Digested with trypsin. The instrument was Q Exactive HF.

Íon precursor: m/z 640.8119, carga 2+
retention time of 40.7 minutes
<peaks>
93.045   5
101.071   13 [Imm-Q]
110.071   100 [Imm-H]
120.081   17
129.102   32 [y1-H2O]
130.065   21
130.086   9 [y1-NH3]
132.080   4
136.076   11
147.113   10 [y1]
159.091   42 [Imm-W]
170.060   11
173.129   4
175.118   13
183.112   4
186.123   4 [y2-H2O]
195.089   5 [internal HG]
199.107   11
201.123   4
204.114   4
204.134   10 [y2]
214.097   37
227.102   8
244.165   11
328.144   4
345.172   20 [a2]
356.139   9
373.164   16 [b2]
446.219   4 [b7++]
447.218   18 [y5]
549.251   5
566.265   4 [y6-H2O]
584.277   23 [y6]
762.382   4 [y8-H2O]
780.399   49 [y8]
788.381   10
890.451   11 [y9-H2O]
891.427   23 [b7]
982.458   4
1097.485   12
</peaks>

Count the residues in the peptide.
A total of 11 residues.

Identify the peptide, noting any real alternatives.
WWQPVHGGEGK, 0.99

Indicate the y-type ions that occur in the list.
y1, y2, y5, y6 and y8.

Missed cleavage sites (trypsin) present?
The peptide contains none.

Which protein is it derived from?
Reelin (DPMN_131701, A0A9D4FR46), residues 2232 to 2242.

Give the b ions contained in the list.
b2 and b7.